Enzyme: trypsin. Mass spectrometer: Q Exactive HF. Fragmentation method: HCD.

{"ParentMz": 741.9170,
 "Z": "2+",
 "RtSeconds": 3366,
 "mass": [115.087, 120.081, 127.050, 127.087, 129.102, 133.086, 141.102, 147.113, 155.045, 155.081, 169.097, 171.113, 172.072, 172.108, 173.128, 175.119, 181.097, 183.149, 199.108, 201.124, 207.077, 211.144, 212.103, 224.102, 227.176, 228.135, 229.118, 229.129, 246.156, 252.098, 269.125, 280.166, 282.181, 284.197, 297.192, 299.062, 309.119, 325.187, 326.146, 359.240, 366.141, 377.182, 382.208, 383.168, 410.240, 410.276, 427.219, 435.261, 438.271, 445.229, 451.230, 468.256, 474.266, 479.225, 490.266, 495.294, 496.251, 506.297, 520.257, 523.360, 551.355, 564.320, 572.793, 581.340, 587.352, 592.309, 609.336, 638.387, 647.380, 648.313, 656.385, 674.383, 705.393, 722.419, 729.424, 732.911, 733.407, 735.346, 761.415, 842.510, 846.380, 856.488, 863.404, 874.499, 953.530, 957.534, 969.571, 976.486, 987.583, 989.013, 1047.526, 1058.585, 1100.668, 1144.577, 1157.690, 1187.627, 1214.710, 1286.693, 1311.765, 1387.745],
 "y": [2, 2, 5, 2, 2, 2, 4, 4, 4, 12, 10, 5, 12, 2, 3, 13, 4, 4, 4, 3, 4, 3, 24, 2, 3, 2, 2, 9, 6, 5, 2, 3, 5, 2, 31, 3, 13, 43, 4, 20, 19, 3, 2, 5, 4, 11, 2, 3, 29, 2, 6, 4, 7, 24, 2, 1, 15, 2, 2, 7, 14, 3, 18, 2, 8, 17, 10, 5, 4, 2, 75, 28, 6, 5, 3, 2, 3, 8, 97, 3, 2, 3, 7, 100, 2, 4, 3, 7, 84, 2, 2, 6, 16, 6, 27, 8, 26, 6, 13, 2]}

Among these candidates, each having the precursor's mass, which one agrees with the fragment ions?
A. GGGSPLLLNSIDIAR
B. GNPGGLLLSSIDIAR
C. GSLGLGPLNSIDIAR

Answer: B

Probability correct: 0.98
Annotation: 175.119 y1 +R | 246.156 y2 +A | 359.240 y3 +I | 474.266 y4 +D | 587.352 y5 +I | 674.383 y6 +S | 761.415 y7 +S | 874.499 y8 +L | 987.583 y9 +L | 1100.668 y10 +L | 1157.690 y11 +G | 1214.710 y12 +G | 1311.765 y13 +P | 656.385 y13^2 | 172.072 b2 +GN | 269.125 b3 +P | 326.146 b4 +G | 383.168 b5 +G | 496.251 b6 +L | 609.336 b7 +L | 722.419 b8 +L | 229.129 y2-NH3 | 856.488 y8-H2O | 969.571 y9-H2O | 647.380 y13-H2O^2 | 155.045 b2-NH3 | 252.098 b3-NH3 | 309.119 b4-NH3 | 366.141 b5-NH3 | 479.225 b6-NH3 | 592.309 b7-NH3 | 705.393 b8-NH3 | 468.256 a6 | 581.340 a7 | 732.911 precursor-H2O^2 | 733.407 precursor-NH3^2 | 127.087 int(PG-CO) | 155.081 int(PG) | 171.113 int(GL) | 173.128 int(LS-CO) | 201.124 int(LS) | 212.103 int(NP) | 227.176 int(LL) | 228.135 int(GGL) | 229.118 int(ID) | 284.197 int(GLL) | 325.187 int(PGGL) | 438.271 int(PGGLL) | 551.355 int(PGGLLL)
Apparently also in the isolation window: PTVETDLAQILER, 2+, precursor 742.90. Ions: 199.108 b2 | 427.219 b4 | 729.424 y6 | 842.510 y7 | 957.534 y8 | 1058.585 y9 | 1187.627 y10 | 1286.693 y11 | 1387.745 y12